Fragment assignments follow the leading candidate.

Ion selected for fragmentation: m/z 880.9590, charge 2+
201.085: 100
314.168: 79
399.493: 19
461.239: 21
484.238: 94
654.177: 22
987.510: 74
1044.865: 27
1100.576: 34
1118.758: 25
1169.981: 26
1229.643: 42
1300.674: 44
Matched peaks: y4 484.238, y8 987.510, y10 1229.643, y11 1300.674, b2 201.085, b3 314.168, b4 461.239
Top hit: AEIFAEILNYIYSSK
Assignment confidence: 0.90
Next best: -
Formula: C83H125N17O25
Theoretical neutral mass: 1759.9033 Da
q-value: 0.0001
Order taken from the database: A1-E2, E6-I7, L8-I11, Y12-K15

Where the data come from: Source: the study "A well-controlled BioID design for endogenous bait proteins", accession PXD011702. Organism(s): Homo sapiens. Sample details: strain: HCT116; material: cells; treatment: doxorubicin and biotin; dose: doxorubicin 1 µM; biotin 50 µM; time: 24 h; medium: McCoy's 5A with dialyzed FBS; extract: streptavidin enrichment of biotinylated proteins. Protease used: trypsin. The spectra were recorded on Q Exactive. Fragment peaks have been charge-reduced to 1+ wherever their charge could be determined.